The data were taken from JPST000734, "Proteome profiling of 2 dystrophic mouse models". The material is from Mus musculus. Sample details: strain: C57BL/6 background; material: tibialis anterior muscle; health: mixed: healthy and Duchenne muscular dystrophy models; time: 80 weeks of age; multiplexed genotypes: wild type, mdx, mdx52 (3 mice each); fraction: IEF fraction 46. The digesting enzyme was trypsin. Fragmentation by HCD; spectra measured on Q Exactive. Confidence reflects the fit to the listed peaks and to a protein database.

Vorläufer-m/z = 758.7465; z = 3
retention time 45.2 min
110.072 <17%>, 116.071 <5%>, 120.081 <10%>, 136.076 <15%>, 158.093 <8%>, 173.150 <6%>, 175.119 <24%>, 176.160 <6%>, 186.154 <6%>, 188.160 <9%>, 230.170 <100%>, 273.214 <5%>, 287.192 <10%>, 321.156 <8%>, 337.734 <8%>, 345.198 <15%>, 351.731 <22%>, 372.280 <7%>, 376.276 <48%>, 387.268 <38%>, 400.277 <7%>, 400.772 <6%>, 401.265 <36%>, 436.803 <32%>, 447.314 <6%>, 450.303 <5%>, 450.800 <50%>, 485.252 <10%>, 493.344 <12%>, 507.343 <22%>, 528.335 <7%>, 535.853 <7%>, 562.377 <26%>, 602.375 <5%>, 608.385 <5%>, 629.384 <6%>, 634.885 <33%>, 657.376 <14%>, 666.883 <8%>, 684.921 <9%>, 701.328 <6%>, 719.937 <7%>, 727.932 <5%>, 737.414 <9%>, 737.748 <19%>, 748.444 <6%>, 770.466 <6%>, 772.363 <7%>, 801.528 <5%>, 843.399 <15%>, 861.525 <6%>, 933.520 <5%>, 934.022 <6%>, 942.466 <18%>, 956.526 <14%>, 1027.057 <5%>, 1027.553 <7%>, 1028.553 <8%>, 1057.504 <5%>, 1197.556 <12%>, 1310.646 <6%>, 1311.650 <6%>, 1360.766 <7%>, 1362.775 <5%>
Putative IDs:
1. [TMT6plex]-DK[TMT6plex]VVIGM[Oxidation]DVAASEFYR - 99%
Modified residues: a TMT 6/10/11-plex tag on the N-terminus, a TMT 6/10/11-plex tag on K2 and oxidation on M7 | Chemical formula: C96[13C]8H166N22[15N]2O30S | Monoisotopic mass: 2273.2131 Da | Precursor neutral mass: 2273.218 Da | Termini: one end was not made by the enzyme
Peak identities:
120.08	imm. F
136.08	imm. Y
158.09	y1-NH3+
175.12	y1+
230.17	cleaved tag
321.16	y2-NH3+
345.20	b1+
351.73	b2++
401.27	b3++
450.80	b4++
485.25	y3+
507.34	b5++
535.85	b6++
666.88	b8++
701.33	y5+
737.41	prec-CH4SO+++
737.75	prec-CH4SO+++ isotope
772.36	y6+
801.53	b3+
843.40	y7+
942.47	y8+
1057.50	y9+
1197.56	y11-CH4SO+
1310.65	y12-CH4SO+
1311.65	y12-CH4SO+ isotope